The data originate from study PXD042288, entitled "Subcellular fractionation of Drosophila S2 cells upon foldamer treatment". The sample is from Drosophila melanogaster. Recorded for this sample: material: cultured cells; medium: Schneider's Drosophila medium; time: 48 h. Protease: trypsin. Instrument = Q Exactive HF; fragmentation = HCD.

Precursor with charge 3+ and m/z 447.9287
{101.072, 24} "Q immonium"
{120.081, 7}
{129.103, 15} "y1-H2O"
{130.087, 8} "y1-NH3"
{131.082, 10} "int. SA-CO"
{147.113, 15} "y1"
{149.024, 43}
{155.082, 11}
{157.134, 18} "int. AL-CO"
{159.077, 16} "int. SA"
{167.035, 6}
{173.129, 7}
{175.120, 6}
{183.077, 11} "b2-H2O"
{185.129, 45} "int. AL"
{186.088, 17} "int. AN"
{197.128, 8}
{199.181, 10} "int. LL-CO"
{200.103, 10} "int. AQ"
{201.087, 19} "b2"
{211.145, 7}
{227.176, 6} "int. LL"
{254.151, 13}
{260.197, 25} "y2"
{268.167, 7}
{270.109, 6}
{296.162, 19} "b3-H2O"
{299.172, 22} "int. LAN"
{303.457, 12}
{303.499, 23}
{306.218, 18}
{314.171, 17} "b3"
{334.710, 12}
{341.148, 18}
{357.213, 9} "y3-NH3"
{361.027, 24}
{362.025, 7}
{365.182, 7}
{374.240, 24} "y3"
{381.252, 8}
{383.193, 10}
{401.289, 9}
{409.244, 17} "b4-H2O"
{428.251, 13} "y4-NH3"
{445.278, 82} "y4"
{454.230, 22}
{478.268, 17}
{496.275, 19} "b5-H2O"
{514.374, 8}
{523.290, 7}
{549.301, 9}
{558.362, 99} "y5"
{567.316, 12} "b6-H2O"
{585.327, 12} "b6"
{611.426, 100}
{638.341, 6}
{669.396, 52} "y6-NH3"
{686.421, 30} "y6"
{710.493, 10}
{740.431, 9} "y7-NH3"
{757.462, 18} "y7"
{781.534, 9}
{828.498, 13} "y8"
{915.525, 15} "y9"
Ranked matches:
#1 EALLSAAQLANLK, very high
PTMs: none
Elemental formula: C59H104N16O19
Calculated monoisotopic mass: 1340.7664 Da
Bond coverage: 11 of 12
Residues the ladder does not order: E1-A2